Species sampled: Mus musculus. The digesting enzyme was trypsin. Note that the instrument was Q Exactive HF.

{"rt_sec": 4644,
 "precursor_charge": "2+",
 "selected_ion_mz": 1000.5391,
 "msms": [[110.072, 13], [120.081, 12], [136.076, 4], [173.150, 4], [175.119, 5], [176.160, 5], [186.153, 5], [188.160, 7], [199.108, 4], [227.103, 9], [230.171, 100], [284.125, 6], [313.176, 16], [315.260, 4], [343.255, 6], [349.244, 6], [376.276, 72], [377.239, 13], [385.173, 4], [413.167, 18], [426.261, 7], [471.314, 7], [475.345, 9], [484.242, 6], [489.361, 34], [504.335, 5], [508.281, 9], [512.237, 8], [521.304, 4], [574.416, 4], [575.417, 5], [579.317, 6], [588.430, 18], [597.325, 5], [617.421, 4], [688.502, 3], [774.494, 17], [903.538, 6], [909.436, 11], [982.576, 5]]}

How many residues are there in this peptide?
13 residues long.

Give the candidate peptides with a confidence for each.
  [TMT6plex]-FMATNDLMTELQK[TMT6plex] (firm, 99%)

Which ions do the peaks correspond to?
- y1, 376.276
- y2, 504.335
- y3, 617.421
- b1, 377.239
- b2, 508.281
- b3, 579.317
- b6, 909.436
- a1, 349.244
- imm. F, 120.081
- whole tag, 230.171